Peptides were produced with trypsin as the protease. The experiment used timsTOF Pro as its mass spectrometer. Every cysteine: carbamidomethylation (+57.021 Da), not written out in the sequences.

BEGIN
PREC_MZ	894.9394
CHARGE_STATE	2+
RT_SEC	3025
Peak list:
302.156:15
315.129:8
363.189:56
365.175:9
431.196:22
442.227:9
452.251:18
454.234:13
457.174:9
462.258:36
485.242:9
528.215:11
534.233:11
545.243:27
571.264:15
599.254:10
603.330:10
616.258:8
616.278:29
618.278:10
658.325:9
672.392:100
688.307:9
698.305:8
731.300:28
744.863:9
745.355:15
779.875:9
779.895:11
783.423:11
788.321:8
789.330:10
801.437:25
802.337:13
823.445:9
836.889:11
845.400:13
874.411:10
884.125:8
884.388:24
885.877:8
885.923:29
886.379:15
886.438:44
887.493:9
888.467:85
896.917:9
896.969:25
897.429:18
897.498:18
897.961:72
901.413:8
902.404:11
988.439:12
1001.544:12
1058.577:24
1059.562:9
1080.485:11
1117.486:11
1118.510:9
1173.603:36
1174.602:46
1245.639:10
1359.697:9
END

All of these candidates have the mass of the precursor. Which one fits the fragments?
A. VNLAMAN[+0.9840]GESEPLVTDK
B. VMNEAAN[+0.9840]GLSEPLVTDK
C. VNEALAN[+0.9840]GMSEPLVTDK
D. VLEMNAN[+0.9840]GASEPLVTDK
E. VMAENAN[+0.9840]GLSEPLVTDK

E (VMAENAN[+0.9840]GLSEPLVTDK). b and y ions matched to peaks: 9 for A, 17 for B, 9 for C, 10 for D and 19 for E.

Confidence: almost certain
Labelled peaks:
302.156 b3
315.129 int(AEN)
363.189 y3
431.196 b4
462.258 y4
528.215 b5-NH3
545.243 b5
599.254 b6-NH3
616.278 b6
672.392 y6
731.300 b7
779.875 y15(2+)
783.423 y7-H2O
788.321 b8
801.437 y7
836.889 y16-NH3(2+)
845.400 y16(2+)
884.388 b9-NH3
885.923 p-H2O(2+)
886.438 p-NH3(2+)
888.467 y8
901.413 b9
988.439 b10
1001.544 y9
1058.577 y10
1117.486 b11
1173.603 y11
1174.602 y11 isotope